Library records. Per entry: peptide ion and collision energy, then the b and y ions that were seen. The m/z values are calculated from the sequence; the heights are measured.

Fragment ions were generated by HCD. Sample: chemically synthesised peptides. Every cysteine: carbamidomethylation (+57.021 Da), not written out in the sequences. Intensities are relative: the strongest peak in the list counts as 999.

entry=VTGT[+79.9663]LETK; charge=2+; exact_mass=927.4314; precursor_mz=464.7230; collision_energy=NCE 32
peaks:
829.370=999 y7
248.160=759 y2
201.123=649 b2
490.287=410 y4
147.113=340 y1
377.203=300 y3
728.323=300 y6
415.189=160 y7(2+)

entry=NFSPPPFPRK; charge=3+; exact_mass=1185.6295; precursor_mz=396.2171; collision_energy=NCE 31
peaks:
371.224=999 y6(2+)
741.441=999 y6
644.388=959 y5
400.267=829 y3
419.750=480 y7(2+)
322.698=230 y5(2+)
547.335=170 y4
262.119=130 b2
446.203=60 b4
147.113=50 y1
200.637=50 y3(2+)
543.256=50 b5
838.493=50 y7
349.151=40 b3
463.266=30 y8(2+)
274.171=20 y4(2+)
303.214=10 y2

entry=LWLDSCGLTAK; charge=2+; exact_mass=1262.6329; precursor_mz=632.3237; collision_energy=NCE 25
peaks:
964.477=999 y9
300.171=659 b2
851.393=410 y8
575.782=130 y10(2+)
736.366=130 y7
1150.556=60 y10
319.198=50 y3
413.255=50 b3
649.334=40 y6
489.303=30 y5
528.282=30 b4
147.113=20 y1
218.150=20 y2
482.742=20 y9(2+)

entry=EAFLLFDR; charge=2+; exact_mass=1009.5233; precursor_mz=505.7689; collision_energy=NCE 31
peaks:
550.298=999 y4
437.214=609 y3
663.382=470 y5
810.451=290 y6
175.119=210 y1
201.087=210 b2
348.155=100 b3
290.146=90 y2
881.488=30 y7
332.195=20 y5(2+)
461.239=10 b4